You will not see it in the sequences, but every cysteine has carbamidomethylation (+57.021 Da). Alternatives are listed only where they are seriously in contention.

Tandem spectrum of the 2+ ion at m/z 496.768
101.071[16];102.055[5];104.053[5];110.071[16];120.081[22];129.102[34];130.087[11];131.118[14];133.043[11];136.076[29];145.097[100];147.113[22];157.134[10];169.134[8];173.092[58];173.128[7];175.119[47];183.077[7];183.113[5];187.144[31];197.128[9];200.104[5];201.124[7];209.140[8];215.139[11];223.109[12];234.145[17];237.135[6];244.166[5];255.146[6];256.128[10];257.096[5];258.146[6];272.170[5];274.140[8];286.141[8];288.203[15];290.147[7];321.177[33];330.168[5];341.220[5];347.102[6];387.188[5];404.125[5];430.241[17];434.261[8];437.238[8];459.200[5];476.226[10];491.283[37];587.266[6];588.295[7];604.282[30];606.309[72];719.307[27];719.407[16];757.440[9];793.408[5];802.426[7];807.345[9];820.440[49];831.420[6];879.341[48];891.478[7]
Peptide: TATLDGLSSK
Chance of being right: 0.99
Modifications: none
Theoretical neutral mass: 991.5186 Da
Matched intensity: 55%
Bonds covered: 9 of 9
Order not fixed by the main ion series: none
Identified fragments: 129.102 [y1-H2O]; 130.087 [y1-NH3]; 145.097 [a2]; 147.113 [y1]; 173.092 [b2]; 173.128 [internal-LS-CO]; 183.113 [internal-LS-H2O]; 187.144 [internal-TL-CO]; 197.128 [internal-TL-H2O]; 201.124 [internal-LS]; 215.139 [internal-TL]; 234.145 [y2]; 256.128 [b3-H2O]; 258.146 [internal-GLS]; 274.140 [b3]; 286.141 [internal-LDG]; 321.177 [y3]; 330.168 [internal-TLD]; 387.188 [internal-TLDG]; 434.261 [y4]; 437.238 [y9-H2O++]; 491.283 [y5]; 588.295 [y6-H2O]; 606.309 [y6]; 802.426 [y8-H2O]; 820.440 [y8]; 891.478 [y9]

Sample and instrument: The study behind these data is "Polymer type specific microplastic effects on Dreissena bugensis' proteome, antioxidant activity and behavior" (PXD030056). The sample was taken from Dreissena rostriformis bugensis. The peptides come from proteins digested with trypsin. Instrument = Q Exactive HF-X.